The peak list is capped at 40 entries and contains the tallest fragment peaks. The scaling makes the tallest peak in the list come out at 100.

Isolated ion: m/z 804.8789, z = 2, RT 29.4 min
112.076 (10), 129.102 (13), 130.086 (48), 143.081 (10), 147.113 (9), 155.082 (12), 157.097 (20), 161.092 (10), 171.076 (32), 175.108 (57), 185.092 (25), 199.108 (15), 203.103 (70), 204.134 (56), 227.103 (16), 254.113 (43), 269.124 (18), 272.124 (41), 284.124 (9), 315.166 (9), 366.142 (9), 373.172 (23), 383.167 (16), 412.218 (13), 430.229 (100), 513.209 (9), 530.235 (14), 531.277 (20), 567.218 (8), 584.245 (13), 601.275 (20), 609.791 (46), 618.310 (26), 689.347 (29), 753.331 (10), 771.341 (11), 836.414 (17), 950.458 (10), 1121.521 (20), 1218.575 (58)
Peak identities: 129.102 (y1-H2O); 130.086 (y1-NH3); 147.113 (y1); 155.082 (int. PG); 175.108 (a2); 185.092 (b2-H2O); 199.108 (int. TP); 203.103 (b2); 204.134 (y2); 227.103 (int. PE); 269.124 (int. PGN); 272.124 (b3-H2O); 284.124 (int. PEG); 315.166 (y3-H2O); 373.172 (b4-H2O); 383.167 (int. PGNN); 412.218 (y4-H2O); 430.229 (y4); 530.235 (int. PGNNF); 531.277 (y5); 601.275 (int. PGNNFA); 609.791 (y12++); 618.310 (y6); 689.347 (y7); 836.414 (y8); 950.458 (y9); 1121.521 (y11); 1218.575 (y12)
Hits:
1. TTSTPGNNFASTPEGK 99%
Modifications: none
Precursor mass error: +0.3 ppm
Explained intensity: 81%
Bonds covered: 11 of 15
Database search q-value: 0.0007
Cleavage: one end was not made by the enzyme
Order not shown by the fragments: S3-T4, G6-N7, P13-E14

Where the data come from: Material from Synechococcus elongatus PCC 7942 = FACHB-805 was analysed. Isolated thylakoid membranes digested in-solution with trypsin (Rapigest, ammonium bicarbonate), C18 StageTip desalting; nanoLC-MS/MS on a Q Exactive in data-dependent top-10 mode; label-free quantification in Progenesis QI. Experimental condition: strain: PCC 7942; material: isolated thylakoid membranes; genotype: wild type; medium: BG11; treatment: growth light (40 µmol photons m-2 s-1); time: 14 days. The sample was digested using trypsin. MS instrument: Q Exactive.